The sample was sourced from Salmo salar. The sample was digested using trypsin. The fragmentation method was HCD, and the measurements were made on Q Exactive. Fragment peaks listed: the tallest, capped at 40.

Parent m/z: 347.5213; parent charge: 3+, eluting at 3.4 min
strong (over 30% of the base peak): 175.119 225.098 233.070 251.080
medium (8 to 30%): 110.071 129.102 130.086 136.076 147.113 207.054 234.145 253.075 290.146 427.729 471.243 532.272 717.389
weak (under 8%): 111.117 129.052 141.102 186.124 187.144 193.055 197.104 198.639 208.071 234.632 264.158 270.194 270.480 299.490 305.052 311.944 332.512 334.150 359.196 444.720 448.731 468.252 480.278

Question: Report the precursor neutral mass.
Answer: Computed: 1039.542 Da. Method: (m/z − 1.00728) × 3.

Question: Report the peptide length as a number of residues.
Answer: It contains 8 residues.

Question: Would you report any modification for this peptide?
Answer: Yes, namely carbamidomethylation on K4.

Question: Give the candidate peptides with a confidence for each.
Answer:
* VSHK[Carbamidomethyl]LEDR	90%

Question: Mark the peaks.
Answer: 110.071 = immonium H; 175.119 = y1; 290.146 = y2; 359.196 = y5^2; 427.729 = y6^2; 471.243 = y7^2; 532.272 = y4; 717.389 = y5